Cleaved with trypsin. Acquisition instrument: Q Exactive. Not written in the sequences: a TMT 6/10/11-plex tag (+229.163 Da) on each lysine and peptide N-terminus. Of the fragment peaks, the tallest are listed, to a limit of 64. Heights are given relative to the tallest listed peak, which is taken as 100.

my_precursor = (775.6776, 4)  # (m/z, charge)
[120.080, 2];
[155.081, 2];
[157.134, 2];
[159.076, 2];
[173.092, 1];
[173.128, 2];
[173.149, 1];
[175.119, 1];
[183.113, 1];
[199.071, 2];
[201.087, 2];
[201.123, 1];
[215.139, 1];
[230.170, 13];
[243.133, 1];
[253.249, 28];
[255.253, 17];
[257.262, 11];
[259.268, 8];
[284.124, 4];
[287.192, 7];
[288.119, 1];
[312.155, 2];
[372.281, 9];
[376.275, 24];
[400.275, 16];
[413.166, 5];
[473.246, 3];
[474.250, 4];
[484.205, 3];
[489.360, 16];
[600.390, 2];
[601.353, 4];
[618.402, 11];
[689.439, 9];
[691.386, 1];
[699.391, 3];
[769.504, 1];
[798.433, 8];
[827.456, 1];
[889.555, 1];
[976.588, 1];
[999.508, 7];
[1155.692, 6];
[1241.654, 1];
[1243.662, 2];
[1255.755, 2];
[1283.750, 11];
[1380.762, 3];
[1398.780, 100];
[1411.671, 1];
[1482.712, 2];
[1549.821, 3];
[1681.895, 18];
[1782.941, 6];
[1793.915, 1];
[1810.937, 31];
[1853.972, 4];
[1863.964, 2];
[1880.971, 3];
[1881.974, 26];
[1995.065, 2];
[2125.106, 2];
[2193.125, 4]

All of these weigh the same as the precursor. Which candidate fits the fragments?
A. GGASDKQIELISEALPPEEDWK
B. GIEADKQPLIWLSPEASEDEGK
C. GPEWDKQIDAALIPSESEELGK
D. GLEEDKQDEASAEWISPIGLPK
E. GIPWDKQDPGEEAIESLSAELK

Answer: E
Tally of matched b and y ions: 2 for A, 3 for B, 2 for C, 3 for D and 17 for E.

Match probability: 99%
Peaks accounted for:
* 376.275 = y1
* 489.360 = y2
* 618.402 = y3
* 689.439 = y4
* 889.555 = y6
* 976.588 = y7
* 287.192 = b1
* 400.275 = b2
* 798.433 = b5
* 1155.692 = b6
* 1283.750 = b7
* 1398.780 = b8
* 1681.895 = b11
* 1810.937 = b12
* 1881.974 = b13
* 1995.065 = b14
* 1241.654 = b19++
* 600.390 = y3-H2O
* 601.353 = y9-NH3++
* 1380.762 = b8-H2O
* 1793.915 = b12-NH3
* 1863.964 = b13-H2O
* 2193.125 = b16-H2O
* 372.281 = a2
* 1255.755 = a7
* 1782.941 = a12
* 1853.972 = a13
* 155.081 = int. PG
* 159.076 = int. SA
* 173.092 = int. EA-CO
* 173.128 = int. SL-CO
* 183.113 = int. SL-H2O
* 201.087 = int. EA
* 201.123 = int. SL
* 215.139 = int. IE-CO
* 243.133 = int. IE
* 284.124 = int. PGE
* 288.119 = int. SAE
* 413.166 = int. PGEE
* 484.205 = int. PGEEA
* 999.508 = int. PWDKQD
* 230.170 = cleaved tag